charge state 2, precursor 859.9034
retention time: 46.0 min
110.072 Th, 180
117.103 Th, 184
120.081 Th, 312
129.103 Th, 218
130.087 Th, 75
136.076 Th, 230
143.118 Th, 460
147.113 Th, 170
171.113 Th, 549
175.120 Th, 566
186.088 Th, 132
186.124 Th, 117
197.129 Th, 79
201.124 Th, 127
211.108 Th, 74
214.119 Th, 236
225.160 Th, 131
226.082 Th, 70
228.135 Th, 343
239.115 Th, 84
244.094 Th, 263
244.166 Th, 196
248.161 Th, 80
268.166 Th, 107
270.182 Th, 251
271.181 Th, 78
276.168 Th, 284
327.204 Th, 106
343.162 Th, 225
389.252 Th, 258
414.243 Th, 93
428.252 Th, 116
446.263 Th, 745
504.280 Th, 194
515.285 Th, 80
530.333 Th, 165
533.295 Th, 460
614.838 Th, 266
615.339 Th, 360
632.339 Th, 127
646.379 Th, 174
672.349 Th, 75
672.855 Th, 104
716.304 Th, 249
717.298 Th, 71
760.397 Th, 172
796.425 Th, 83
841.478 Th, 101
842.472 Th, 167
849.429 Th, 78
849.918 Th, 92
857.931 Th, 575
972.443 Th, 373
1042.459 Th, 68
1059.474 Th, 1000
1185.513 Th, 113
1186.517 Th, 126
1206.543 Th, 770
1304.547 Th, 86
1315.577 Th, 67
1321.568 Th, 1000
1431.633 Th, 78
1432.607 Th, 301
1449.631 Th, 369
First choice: GLVQDFSD(-18.01)DQQDITR
ID confidence: tentative
Other contenders: GLVQDFSDD(-18.01)QQDITR (tentative)
The fragments leave the site open.
Observed mass: 1717.792 Da
Fragment ions for the first candidate: 175.12 = y1 +R; 276.17 = y2 +T; 389.25 = y3 +I; 504.28 = y4 +D; 632.34 = y5 +Q; 760.40 = y6 +Q; 972.44 = y8 +D(-18.01)D; 1059.47 = y9 +S; 1206.54 = y10 +F; 1321.57 = y11 +D; 1449.63 = y12 +Q; 171.11 = b2 +GL; 270.18 = b3 +V; 1304.55 = y11-NH3; 1432.61 = y12-NH3; 143.12 = a2; 228.14 = int. VQ; 244.09 = int. QD; 343.16 = int. VQD; 120.08 = immonium F

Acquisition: The protease here was trypsin. Method used for fragmentation: HCD.